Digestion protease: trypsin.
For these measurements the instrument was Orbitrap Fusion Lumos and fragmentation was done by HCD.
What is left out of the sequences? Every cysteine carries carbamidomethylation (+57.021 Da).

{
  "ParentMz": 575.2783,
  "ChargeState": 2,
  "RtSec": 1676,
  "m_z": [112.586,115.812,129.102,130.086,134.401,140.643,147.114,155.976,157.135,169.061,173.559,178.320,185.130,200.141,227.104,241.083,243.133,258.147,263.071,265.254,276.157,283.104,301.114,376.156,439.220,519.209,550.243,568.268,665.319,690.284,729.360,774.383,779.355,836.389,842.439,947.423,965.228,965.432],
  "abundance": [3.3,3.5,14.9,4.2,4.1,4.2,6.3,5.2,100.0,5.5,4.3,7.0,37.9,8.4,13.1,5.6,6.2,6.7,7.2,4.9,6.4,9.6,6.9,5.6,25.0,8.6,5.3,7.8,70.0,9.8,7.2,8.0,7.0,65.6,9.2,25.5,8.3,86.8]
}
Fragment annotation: 147.114 (y1 +K); 276.157 (y2 +E); 439.220 (y3 +Y); 568.268 (y4 +Q(deam)); 665.319 (y5 +P); 779.355 (y6 +N); 836.389 (y7 +G); 965.432 (y8 +E); 185.130 (b2 +AL); 129.102 (y1-H2O); 130.086 (y1-NH3); 258.147 (y2-H2O); 550.243 (y4-H2O); 947.423 (y8-H2O); 157.135 (a2); 227.104 (PQ(deam) internal); 243.133 (LE internal); 283.104 (EGN-H2O internal); 301.114 (EGN internal); 519.209 (PQ(deam)YE internal)
Sequence: ALEGNPQ(deam)YEK - high, 98%
Calculated mass: 1148.5350 Da
Bonds covered: 8 of 9
Order not fixed by the main ion series: A1-L2